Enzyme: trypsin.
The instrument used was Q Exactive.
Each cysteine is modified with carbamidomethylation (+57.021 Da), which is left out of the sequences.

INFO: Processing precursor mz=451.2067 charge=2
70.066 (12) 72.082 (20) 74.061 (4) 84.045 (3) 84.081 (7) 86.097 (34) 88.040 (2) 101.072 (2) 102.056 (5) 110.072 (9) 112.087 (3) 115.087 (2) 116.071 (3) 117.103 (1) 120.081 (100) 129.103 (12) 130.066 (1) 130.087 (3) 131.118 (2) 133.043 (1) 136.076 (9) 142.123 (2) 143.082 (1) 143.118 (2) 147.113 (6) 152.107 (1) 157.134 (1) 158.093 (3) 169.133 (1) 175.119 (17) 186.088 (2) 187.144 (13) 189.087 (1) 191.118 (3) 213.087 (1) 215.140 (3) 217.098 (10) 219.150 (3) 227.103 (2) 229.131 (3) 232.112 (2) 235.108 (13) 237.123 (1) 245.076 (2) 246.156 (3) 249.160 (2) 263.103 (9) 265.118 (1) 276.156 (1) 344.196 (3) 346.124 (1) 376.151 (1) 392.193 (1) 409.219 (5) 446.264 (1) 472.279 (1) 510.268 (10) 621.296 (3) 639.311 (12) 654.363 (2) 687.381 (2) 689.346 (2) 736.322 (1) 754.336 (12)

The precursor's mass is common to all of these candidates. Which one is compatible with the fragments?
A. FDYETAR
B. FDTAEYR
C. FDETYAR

C, sequence FDETYAR. Matched b and y ions by option: 5 for A, 4 for B and 7 for C.

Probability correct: 99%
Peak labels: immonium T (74.061); immonium E-H2O (84.045); immonium D (88.040); immonium E (102.056); immonium R-NH3 (112.087); immonium F (120.081); immonium Y (136.076); y1-NH3+ (158.093); y1+ (175.119); y2-NH3+ (229.131); a2+ (235.108); int TY-CO (237.123); int DE (245.076); y2+ (246.156); b2+ (263.103); int TY (265.118); int DET (346.124); y3-NH3+ (392.193); y3+ (409.219); y4+ (510.268); y5-H2O+ (621.296); y5+ (639.311); y6-H2O+ (736.322); y6+ (754.336)